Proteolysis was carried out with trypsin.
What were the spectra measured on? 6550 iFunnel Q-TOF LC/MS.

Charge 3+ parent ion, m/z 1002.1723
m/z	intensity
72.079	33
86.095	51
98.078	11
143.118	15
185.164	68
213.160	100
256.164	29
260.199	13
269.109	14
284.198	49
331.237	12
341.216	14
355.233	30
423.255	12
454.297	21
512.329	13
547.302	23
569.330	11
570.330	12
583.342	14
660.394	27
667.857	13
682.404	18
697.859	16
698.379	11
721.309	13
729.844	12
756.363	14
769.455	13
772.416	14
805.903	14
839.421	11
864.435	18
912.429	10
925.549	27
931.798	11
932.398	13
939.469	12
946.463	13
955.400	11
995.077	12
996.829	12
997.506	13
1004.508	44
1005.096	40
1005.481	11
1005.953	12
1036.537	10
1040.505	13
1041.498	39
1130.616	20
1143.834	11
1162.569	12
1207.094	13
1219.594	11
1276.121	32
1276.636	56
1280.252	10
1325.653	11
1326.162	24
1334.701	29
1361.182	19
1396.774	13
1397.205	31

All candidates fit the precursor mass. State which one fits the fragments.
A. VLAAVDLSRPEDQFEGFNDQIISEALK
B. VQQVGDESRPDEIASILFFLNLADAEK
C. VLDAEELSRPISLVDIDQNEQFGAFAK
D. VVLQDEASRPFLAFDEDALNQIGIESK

Option: A; peptide: VLAAVDLSRPEDQFEGFNDQIISEALK. Matched b and y fragment ions: 22 for A, 1 for B, 1 for C and 0 for D.

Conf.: 0.99
Peak annotations:
imm V: 72.079
imm L/I: 86.095
a2: 185.164
b2: 213.160
y2: 260.199
b3: 284.198
y3: 331.237
b4: 355.233
b5: 454.297
y5: 547.302
b6: 569.330
y6: 660.394
y12++: 667.857
b7: 682.404
b13++: 697.859
b8: 769.455
y14++: 805.903
b16++: 864.435
b9: 925.549
y18++: 1040.505
y10: 1130.616
y22++: 1276.121
y23++: 1325.653
y23++ iso1: 1326.162
y12: 1334.701
y24++: 1361.182